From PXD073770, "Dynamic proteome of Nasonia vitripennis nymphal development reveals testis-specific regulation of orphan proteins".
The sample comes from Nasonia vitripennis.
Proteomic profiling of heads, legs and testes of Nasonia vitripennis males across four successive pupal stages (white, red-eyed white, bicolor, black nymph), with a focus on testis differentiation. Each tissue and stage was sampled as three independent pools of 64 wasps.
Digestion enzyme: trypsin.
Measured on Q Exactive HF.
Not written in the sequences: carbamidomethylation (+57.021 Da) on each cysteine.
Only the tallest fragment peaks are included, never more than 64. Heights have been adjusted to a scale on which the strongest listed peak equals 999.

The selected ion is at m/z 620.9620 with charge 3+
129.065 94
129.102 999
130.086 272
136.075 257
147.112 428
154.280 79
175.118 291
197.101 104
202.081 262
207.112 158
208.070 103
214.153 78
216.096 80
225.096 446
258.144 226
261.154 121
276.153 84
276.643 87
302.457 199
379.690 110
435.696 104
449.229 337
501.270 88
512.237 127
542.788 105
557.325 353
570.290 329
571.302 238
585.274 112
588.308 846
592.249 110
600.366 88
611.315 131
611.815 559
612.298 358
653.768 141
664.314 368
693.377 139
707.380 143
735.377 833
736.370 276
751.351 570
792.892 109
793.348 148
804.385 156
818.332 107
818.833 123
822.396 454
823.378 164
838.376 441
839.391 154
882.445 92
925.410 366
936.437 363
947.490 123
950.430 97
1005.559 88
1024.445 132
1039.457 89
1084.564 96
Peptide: RGVTSSFSNSSSSQSTNK (99%)
PTMs: none | Matched intensity: 54% | Bonds covered: 11 of 17 | Taxon: Nasonia vitripennis
Peaks accounted for: 129.10 is y1-H2O | 130.09 is y1-NH3 | 147.11 is y1 | 197.10 is b2-NH3 | 202.08 is internal-SN | 216.10 is internal-SQ | 261.15 is y2 | 449.23 is y4 | 501.27 is b5 | 512.24 is b10²⁺ | 570.29 is b6-H2O | 588.31 is b6 | 664.31 is y6 | 735.38 is b7 | 751.35 is y7 | 804.39 is b8-H2O | 822.40 is b8 | 838.38 is y8 | 925.41 is y9 | 936.44 is b9 | 1039.46 is y10